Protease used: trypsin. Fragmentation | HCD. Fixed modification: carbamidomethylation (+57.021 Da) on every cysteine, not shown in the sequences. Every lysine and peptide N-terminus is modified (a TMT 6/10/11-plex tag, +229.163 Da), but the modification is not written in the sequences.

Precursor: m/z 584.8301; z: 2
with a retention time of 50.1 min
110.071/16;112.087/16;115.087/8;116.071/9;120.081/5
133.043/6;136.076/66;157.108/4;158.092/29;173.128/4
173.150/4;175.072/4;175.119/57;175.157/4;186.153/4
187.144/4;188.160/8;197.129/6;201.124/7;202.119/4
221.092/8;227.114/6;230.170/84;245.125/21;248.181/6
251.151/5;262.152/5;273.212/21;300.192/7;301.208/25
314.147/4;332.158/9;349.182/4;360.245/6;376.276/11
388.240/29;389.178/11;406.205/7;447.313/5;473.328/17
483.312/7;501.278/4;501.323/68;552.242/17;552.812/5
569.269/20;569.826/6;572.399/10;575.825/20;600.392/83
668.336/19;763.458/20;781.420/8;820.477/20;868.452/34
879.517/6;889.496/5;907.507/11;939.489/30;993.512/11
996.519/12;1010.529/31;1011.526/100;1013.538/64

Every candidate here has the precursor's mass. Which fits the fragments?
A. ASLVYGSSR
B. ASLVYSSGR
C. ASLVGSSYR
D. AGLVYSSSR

Option A: ASLVYGSSR. The counts of b and y ions that match are 15 for A, 11 for B, 9 for C and 7 for D.

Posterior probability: 0.99
Marked peaks: 175.119 (y1), 262.152 (y2), 349.182 (y3), 406.205 (y4), 569.269 (y5), 668.336 (y6), 781.420 (y7), 868.452 (y8), 301.208 (b1), 388.240 (b2), 501.323 (b3), 600.392 (b4), 763.458 (b5), 820.477 (b6), 907.507 (b7), 157.108 (y1-H2O), 158.092 (y1-NH3), 245.125 (y2-NH3), 332.158 (y3-NH3), 389.178 (y4-NH3), 552.242 (y5-NH3), 483.312 (b3-H2O), 889.496 (b7-H2O), 273.212 (a1), 360.245 (a2), 473.328 (a3), 572.399 (a4), 879.517 (a7), 575.825 (prec-H2O(2+)), 173.128 (int. SL-CO), 175.072 (int. SS), 201.124 (int. SL), 221.092 (int. YG), 300.192 (int. SLV), 112.087 (imm(R-NH3)), 136.076 (imm(Y)), 230.170 (cleaved tag)